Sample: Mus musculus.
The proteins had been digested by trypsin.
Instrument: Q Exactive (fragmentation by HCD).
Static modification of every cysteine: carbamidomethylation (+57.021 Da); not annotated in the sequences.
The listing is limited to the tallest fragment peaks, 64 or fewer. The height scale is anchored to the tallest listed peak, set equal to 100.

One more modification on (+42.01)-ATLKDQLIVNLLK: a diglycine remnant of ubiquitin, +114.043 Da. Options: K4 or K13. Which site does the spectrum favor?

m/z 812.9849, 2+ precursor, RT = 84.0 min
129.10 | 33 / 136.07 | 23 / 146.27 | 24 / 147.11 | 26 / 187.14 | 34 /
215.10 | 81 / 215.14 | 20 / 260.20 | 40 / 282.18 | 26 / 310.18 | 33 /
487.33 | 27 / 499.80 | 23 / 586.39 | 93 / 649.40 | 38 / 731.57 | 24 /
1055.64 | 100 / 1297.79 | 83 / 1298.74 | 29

Fits K4, not K13: y2 at 260.20, y5 at 586.39 and y9 at 1055.64. Modified at K4: (+42.01)-ATLK(+114.04)DQLIVNLLK.

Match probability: 0.99
Interpreted peaks: 129.10 y1-H2O, 147.11 y1, 187.14 TL-CO internal, 215.10 b2, 215.14 TL internal, 260.20 y2, 310.18 b3-H2O, 487.33 y4, 586.39 y5, 649.40 y10 2+, 1055.64 y9, 1297.79 y10